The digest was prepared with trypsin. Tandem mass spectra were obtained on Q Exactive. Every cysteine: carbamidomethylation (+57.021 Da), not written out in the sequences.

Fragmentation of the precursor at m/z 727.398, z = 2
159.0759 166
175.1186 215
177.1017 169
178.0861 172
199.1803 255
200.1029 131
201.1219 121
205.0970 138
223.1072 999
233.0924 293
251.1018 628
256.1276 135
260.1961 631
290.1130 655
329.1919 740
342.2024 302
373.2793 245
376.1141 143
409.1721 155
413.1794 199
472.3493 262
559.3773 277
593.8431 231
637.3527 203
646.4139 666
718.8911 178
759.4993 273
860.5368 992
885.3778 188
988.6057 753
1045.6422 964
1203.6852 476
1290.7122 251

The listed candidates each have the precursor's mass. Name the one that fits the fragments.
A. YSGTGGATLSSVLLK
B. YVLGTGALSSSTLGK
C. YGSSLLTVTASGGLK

A; YSGTGGATLSSVLLK.

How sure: almost certain
Ions assigned:
223.1072,a2
860.5368,y8
1045.6422,y11
988.6057,y10
646.4139,y6
290.1130,b3-H2O
260.1961,y2
251.1018,b2
1203.6852,y13
233.0924,b2-H2O
559.3773,y5
759.4993,y7
472.3493,y4
1290.7122,y14
373.2793,y3
593.8431,y13-NH3^2+
637.3527,y14-NH3^2+
718.8911,p-NH3^2+
159.0759,internal GT
409.1721,b4
201.1219,internal LS